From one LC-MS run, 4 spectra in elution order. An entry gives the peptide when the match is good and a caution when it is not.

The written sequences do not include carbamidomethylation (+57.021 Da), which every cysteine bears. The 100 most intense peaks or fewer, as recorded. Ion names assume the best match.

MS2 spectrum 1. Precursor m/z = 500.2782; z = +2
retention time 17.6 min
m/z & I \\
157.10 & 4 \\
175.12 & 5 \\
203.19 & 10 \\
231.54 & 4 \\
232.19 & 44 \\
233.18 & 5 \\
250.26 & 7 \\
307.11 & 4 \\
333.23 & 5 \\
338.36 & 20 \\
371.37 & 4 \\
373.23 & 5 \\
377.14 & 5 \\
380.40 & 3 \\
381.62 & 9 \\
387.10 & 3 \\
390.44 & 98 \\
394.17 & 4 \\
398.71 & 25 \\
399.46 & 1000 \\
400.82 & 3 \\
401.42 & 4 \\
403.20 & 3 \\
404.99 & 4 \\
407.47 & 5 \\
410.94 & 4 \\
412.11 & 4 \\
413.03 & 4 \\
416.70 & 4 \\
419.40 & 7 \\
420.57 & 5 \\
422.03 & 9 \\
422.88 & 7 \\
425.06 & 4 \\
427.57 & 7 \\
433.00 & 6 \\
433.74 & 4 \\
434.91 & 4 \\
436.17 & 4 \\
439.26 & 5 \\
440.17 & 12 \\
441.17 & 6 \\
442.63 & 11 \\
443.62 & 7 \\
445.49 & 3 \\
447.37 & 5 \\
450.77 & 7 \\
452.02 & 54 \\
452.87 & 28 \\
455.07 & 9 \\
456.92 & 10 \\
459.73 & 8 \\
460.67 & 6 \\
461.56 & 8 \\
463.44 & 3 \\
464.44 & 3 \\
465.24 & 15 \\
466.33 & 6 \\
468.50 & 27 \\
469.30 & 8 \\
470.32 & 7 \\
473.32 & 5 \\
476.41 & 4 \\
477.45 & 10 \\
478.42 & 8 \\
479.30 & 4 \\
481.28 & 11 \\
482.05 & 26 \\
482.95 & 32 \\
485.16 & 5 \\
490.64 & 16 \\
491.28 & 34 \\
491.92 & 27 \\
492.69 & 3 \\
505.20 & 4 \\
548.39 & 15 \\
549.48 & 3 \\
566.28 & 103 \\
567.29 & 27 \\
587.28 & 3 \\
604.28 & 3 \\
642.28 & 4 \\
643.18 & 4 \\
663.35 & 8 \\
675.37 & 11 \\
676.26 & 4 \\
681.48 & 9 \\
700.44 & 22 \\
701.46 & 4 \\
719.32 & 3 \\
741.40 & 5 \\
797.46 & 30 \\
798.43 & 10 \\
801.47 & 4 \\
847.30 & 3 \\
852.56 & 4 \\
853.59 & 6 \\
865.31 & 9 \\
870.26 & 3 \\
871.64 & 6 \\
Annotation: y6 (566.28); y7 (700.44); y8 (797.46); y8(2+) (399.46); y2-H2O (232.19); y8-H2O(2+) (390.44); precursor-H2O(2+) (491.28); y6+i (567.29); y7+i (701.46); y8+i (798.43)
Interpretation: SDPK(+6.02)TGTGPK(+6.02) (0.80)

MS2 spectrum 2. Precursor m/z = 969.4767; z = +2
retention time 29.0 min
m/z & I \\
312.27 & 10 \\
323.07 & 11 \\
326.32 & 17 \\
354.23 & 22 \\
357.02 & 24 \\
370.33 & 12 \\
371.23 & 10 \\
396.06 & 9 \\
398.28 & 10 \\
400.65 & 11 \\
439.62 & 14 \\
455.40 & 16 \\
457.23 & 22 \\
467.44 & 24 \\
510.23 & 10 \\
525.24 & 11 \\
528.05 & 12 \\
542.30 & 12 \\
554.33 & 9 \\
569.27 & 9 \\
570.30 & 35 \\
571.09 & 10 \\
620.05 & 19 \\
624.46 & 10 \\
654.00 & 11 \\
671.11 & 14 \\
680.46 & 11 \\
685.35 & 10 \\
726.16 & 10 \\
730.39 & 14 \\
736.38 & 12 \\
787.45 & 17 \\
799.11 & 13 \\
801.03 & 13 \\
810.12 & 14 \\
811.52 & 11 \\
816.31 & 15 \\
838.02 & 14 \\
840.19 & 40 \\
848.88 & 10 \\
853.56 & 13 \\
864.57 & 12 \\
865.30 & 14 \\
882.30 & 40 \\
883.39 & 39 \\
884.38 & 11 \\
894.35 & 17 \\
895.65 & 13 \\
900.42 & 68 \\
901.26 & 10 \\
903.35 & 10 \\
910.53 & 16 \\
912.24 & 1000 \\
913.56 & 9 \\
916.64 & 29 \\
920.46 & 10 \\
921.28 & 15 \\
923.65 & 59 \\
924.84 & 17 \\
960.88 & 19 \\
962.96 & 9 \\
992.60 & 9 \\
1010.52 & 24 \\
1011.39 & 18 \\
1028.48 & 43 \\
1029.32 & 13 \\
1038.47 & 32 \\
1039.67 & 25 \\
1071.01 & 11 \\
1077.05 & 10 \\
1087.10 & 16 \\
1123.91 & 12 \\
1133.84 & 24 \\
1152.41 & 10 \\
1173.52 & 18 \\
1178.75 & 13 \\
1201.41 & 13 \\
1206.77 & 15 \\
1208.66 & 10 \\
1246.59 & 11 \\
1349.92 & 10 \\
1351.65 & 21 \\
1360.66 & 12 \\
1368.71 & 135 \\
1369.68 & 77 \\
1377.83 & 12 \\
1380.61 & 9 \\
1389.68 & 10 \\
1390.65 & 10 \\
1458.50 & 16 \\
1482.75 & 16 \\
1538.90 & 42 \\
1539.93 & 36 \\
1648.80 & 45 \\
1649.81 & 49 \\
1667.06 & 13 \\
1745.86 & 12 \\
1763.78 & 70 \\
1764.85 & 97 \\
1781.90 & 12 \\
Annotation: y10 (900.42); y12 (1028.48); y16 (1368.71); y18 (1538.90); y21(2+) (912.24); b5 (457.23); b6 (570.30); b12 (1038.47); b20 (1648.80); b21 (1763.78); y16-NH3 (1351.65); y10+i (901.26); y12+i (1029.32); b12+i (1039.67); y16+i (1369.68); y18+i (1539.93); b20+i (1649.81)
Interpretation: DGARGIP(+15.99)GAVGAP(+15.99)GPAGASGDR (0.70)

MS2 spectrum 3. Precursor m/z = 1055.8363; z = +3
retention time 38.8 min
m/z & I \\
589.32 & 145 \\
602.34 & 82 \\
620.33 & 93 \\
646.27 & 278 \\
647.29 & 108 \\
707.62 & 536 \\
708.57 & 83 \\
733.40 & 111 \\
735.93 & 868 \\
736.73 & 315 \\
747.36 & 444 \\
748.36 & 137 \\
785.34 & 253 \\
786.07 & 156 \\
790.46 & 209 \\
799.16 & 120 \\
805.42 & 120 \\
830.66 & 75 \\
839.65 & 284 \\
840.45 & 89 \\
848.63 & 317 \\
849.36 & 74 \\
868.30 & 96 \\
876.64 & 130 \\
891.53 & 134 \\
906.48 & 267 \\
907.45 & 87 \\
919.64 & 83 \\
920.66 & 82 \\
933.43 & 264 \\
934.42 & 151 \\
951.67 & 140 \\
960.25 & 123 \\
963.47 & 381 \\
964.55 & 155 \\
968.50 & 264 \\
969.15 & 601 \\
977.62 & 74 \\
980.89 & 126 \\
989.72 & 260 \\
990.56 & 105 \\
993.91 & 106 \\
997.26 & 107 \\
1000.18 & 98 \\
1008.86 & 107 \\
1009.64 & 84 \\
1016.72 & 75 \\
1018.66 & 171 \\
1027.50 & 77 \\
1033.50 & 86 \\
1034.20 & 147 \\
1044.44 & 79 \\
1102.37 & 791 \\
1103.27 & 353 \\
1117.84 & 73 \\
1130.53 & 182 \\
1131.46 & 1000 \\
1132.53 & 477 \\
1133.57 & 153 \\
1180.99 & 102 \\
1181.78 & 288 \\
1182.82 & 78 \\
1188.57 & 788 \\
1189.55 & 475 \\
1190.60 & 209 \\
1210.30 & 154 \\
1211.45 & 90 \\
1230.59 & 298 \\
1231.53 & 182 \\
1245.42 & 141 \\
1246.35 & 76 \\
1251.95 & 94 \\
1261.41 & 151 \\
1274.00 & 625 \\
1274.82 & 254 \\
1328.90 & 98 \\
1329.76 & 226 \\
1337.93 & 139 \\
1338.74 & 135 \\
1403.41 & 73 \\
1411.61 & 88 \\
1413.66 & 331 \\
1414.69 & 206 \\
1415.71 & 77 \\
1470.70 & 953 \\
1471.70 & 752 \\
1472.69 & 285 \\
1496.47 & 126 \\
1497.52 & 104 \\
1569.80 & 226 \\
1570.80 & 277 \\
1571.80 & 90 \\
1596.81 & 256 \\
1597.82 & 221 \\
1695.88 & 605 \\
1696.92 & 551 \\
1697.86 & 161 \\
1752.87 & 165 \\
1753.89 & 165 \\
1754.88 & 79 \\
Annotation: y5 (589.32); y6 (646.27); y7 (747.36); y9 (933.43); y11 (1131.46); y12 (1188.57); y14 (1413.66); y14(2+) (707.62); y15 (1470.70); y15(2+) (735.93); y16 (1569.80); y16(2+) (785.34); y20(2+) (968.50); y21(2+) (997.26); y23(2+) (1102.37); y24(2+) (1130.53); y25(2+) (1180.99); y26(2+) (1245.42); y26(3+) (830.66); y27(2+) (1274.00); y27(3+) (849.36); b6 (620.33); b8 (805.42); b9 (906.48); b10 (963.47); b13 (1230.59); b17 (1596.81); b17(2+) (799.16); b18 (1695.88); b18(2+) (848.63); b19 (1752.87); b21(2+) (989.72); b26(2+) (1210.30); b30(2+) (1403.41); b32(2+) (1496.47); y22-H2O(2+) (1044.44); y28(2+) or b29(2+) (1337.93); y6+i (647.29); y7+i (748.36); b9+i (907.45); y9+i (934.42); b10+i (964.55); y11+i (1132.53); y12+i (1189.55); b13+i (1231.53); y14+i (1414.69); y15+i (1471.70); b17+i (1597.82); b18+i (1696.92); b19+i (1753.89)
Interpretation: GETGFQGKTGPP(+15.99)GPP(+15.99)GVVGPQGPTGETGPMGER (0.65)

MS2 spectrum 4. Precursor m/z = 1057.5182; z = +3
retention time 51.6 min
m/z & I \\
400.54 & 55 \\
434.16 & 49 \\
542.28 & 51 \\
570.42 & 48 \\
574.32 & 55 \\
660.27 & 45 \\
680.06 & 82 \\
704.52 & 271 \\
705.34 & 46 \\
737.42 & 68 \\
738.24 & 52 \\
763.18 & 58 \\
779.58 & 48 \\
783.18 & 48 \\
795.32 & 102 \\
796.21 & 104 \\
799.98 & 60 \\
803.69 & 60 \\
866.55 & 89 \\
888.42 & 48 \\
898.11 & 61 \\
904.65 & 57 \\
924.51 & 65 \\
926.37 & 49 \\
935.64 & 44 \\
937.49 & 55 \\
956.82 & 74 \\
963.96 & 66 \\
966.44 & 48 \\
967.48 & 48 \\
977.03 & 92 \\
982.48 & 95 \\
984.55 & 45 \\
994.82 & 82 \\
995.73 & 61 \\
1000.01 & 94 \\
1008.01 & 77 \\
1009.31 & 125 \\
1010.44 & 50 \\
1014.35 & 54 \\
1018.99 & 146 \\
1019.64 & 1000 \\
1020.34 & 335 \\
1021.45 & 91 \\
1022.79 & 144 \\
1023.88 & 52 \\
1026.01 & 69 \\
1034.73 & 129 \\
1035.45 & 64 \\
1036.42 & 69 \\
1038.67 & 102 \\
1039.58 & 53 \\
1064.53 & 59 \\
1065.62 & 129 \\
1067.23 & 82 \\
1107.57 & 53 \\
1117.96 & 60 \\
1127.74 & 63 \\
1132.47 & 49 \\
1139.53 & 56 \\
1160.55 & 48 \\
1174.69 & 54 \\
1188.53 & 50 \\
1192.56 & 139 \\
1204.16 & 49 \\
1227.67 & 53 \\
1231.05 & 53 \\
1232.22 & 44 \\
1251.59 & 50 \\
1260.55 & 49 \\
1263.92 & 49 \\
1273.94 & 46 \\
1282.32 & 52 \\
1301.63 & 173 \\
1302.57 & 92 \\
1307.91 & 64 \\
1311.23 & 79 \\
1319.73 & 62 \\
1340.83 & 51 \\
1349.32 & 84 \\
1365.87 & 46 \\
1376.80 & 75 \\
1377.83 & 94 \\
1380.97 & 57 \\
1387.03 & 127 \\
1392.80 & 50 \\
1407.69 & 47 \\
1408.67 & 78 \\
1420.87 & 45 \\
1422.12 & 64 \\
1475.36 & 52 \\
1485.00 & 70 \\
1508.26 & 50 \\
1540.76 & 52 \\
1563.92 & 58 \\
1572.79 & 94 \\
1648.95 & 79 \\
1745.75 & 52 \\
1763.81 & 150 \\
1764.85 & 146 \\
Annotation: y9 (795.32); y10 (866.55); y11 (937.49); y13 (1065.62); y15 (1251.59); y16 (1407.69); y16(2+) (704.52); y21(2+) (898.11); y25(2+) (1067.23); y36(3+) (1019.64); b6 (570.42); b11 (967.48); b12 (1038.67); b16 (1376.80); b19(2+) (796.21); b20 (1648.95); b21 (1763.81); b12-H2O (1020.34); y12 or y35-NH3(3+) (994.82); b12-H2O+i (1021.45); b12+i (1039.58); b21+i (1764.85)
Interpretation: DGARGIP(+15.99)GAVGAP(+15.99)GPAGASGDRGEAGAAGPSGPAGPR (0.70)

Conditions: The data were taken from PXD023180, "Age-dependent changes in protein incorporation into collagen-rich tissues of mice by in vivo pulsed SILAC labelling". Material from Mus musculus was analysed. Experimental condition: treatment: pulsed SILAC heavy lysine diet. Protease for the digest: trypsin. Precursors were fragmented using CID. The fragment scans are low resolution (about ±0.5 m/z).